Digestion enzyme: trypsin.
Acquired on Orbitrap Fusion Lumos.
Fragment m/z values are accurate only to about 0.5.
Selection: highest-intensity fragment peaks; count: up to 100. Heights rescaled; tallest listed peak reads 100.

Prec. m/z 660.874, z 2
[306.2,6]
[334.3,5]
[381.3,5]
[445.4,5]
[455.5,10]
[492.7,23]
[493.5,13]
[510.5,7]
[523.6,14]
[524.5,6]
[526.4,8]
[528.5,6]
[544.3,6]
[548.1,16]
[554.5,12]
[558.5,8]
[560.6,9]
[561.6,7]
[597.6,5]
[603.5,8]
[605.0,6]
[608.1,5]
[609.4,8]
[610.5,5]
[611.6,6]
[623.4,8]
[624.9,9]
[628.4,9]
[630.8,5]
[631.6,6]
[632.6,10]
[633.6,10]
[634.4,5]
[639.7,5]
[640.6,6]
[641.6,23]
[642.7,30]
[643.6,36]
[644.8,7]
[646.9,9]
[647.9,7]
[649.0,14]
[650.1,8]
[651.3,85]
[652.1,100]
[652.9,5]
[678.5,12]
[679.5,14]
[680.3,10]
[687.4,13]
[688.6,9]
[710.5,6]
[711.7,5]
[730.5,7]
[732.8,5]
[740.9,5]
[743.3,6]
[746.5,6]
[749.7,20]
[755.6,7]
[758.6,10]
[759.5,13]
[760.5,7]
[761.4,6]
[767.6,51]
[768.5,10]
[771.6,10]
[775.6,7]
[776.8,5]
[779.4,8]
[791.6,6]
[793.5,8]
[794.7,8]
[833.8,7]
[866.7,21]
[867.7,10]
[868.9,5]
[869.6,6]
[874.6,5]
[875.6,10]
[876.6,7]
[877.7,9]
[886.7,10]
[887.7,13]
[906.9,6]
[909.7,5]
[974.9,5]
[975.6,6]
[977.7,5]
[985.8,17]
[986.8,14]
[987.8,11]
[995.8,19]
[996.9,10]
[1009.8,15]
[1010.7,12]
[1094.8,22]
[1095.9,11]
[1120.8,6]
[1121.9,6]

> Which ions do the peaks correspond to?
381.3 y3, 510.5 y4, 609.4 y5, 710.5 y6, 767.6 y7, 866.7 y8, 995.8 y9, 1094.8 y10, 548.1 y10++, 455.5 b4, 554.5 b5, 611.6 b6, 977.7 y9-H2O, 1009.8 b10-H2O, 652.1 prec-H2O++, 768.5 y7 isotope, 867.7 y8 isotope, 996.9 y9 isotope, 1010.7 b10-H2O isotope, 1095.9 y10 isotope

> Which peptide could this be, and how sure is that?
{"LLVEVGTVESFK": "99%"}

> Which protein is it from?
Metallo-beta-lactamase domain-containing protein (SELMODRAFT_141274, D8QV92), residues 267 to 278; number of other genes with the same peptide: 1.